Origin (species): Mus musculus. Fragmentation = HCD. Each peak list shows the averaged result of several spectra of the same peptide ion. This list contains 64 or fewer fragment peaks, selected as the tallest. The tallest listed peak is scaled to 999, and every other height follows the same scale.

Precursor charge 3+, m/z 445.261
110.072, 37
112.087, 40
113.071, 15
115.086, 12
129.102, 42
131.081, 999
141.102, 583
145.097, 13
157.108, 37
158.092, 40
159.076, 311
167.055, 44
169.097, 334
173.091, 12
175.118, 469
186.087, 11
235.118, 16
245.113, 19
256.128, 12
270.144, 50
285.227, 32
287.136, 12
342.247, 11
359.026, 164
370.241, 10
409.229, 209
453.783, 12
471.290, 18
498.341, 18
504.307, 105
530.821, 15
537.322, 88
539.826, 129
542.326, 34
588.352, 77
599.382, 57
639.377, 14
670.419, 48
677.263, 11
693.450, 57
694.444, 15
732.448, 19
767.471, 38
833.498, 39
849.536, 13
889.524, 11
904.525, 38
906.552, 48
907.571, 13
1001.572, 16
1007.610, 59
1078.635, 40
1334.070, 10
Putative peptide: SAPSIGGVKKPHR (probable)
Modified residues: none
Molecular formula: C58H100N20O16
Calculated monoisotopic mass: 1332.7626 Da
Intensity explained: 75%
Cleavages seen: 5 of 12
Fragment assignments:
131.081: a(2)
141.102: int. AP-CO
175.118: y(1)
169.097: int. AP
159.076: b(2)
409.229: y(3)
539.826: y(10)++
537.322: y(4)
588.352: y(11)++
1078.635: y(10)
112.087: imm R-NH3
158.092: y(1)-NH3
157.108: y(1)-H2O
110.072: imm H
235.118: int. PH
530.821: y(10)-H2O++
256.128: b(3)